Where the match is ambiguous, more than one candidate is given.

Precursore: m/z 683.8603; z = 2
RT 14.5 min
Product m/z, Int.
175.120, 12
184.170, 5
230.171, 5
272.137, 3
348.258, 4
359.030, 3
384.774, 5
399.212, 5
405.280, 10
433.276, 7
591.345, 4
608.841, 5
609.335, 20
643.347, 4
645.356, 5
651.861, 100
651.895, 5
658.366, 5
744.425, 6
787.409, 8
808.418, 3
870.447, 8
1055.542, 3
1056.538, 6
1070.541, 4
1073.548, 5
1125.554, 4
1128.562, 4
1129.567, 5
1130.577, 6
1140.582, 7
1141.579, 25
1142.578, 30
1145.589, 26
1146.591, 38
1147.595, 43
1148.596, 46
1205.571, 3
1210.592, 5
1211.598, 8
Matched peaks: [(175.120, "y1"), (658.366, "y6"), (787.409, "y7"), (433.276, "b1"), (808.418, "b4"), (272.137, "y2-NH3"), (870.447, "y8-CH4SO"), (645.356, "b3-CH4SO"), (744.425, "b4-CH4SO"), (405.280, "a1"), (651.861, "precursor-CH4SO++")]
Proposed sequence: [TMTpro]-QM[Oxidation]EVAQANR (confidence 0.90)
Modified residues: a TMTpro tag on the N-terminus and oxidation on M2
Elemental formula: C49[13C]7H96N16[15N]2O19S
Calculated monoisotopic mass: 1365.6995 Da
Matched intensity: 33%
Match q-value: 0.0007
Protein's organism: Mus musculus
Stretches of unproven order: A5-N8

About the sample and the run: Sample origin: Mus musculus. Sample conditions: run type: fraction series; material: cerebellum; fraction: 30. Digestion enzyme: trypsin. Note that the data were acquired on Orbitrap Exploris 480 with HCD fragmentation.